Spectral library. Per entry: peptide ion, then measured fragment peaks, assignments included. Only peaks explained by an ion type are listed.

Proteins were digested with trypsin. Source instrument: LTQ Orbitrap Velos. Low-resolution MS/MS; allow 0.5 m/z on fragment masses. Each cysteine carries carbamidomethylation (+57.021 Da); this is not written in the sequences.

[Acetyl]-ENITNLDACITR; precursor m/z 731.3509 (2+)
    276.2	170 y2
    286.1	165 b2
    389.3	151 y3
    399.3	254 b3
    500.3	128 b4
    549.4	447 y4
    597.3	215 b5-17
    620.4	482 y5
    621.4	143 y5 isotope
    735.4	404 y6
    736.4	206 y6 isotope
    848.5	421 y7
    849.5	194 y7 isotope
    913.5	121 b8
    962.5	418 y8
    963.5	194 y8 isotope
    1063.6	999 y9
    1064.5	512 y9 isotope
Confidence in the match: very likely, 85%